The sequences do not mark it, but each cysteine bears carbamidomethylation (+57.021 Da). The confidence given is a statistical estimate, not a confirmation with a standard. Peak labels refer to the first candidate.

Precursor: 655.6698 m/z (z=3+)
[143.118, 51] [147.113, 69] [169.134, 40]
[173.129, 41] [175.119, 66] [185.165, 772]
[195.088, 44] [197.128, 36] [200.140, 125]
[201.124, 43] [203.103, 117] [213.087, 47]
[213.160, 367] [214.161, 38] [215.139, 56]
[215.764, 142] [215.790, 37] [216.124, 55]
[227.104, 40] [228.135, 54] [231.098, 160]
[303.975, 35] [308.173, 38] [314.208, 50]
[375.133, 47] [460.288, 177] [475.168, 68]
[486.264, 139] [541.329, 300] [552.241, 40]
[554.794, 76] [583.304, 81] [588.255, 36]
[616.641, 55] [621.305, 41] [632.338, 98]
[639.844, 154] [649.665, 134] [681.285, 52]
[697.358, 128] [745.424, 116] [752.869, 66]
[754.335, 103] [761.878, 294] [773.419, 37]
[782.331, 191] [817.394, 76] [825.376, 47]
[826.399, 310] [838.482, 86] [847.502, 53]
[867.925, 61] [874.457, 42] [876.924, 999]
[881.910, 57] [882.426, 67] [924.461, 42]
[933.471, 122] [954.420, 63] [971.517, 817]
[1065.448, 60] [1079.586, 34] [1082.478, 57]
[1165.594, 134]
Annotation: 876.924 (y16^2), 971.517 (y9), 185.165 (a2), 213.160 (b2), 826.399 (y15^2), 761.878 (y14^2), 460.288 (y4), 231.098 (internal-TE), 639.844 (y12^2), 486.264 (y9^2), 649.665 (p-H2O^3), 1165.594 (y11), 697.358 (y13^2), 933.471 (y17^2), 203.103 (internal-TE-CO), 745.424 (y7), 632.338 (y6), 583.304 (y11^2), 554.794 (y10^2), 817.394 (y15-H2O^2), 475.168 (internal-TEED), 175.119 (y1), 752.869 (y14-H2O^2), 867.925 (y16-H2O^2), 215.139 (internal-LT), 314.208 (b3), 213.087 (internal-TE-H2O), 195.088 (internal-GH), 874.457 (y8), 924.461 (y17-H2O^2), 227.104 (internal-PE), 214.161 (b2+i), 308.173 (internal-IGH), 197.128 (internal-LT-H2O)
Proposed peptides: {"VLTEEDIGHPEIGDAITR": "99%"}
Molecular formula: C84H137N23O31
Precursor error: +1.3 ppm
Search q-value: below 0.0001
Protein match: Farnesyl pyrophosphate synthase (FDPS, Q8WMY2)
Protein positions: 27-44
Measured neutral mass: 1963.988 Da
Stretches of unproven order: G13-D14, A15-T17

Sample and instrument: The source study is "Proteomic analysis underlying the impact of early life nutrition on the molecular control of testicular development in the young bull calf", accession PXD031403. Sample species: Bos taurus. Sample conditions: material: testes parenchyma. Proteins were proteolysed with trypsin. MS instrument: Q Exactive | fragmentation: HCD.